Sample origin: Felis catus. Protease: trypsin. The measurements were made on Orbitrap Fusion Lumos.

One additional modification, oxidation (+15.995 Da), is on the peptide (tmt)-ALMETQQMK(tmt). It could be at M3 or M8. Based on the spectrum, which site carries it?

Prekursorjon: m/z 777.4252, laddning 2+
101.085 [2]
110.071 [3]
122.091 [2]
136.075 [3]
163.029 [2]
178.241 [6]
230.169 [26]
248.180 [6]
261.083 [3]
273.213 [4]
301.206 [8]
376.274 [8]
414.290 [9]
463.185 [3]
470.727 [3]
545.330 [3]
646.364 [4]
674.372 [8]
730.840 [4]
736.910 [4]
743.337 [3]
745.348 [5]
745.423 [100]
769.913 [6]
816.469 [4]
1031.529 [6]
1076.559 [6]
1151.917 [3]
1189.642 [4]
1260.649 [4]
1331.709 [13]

The modification lies on M8, hence (tmt)-ALMETQQM(ox)K(tmt). The modification must be on M8, not on M3, to fit b3 at 545.330, b4 at 674.372 and b7 at 1031.529.

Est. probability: 0.99
Annotated peaks:
- 376.274: y1
- 301.206: b1
- 414.290: b2
- 545.330: b3
- 674.372: b4
- 1031.529: b7
- 816.469: y5-CH4SO
- 1076.559: y7-CH4SO
- 1189.642: y8-CH4SO
- 273.213: a1
- 745.423: precursor-CH4SO²⁺
- 230.169: whole tag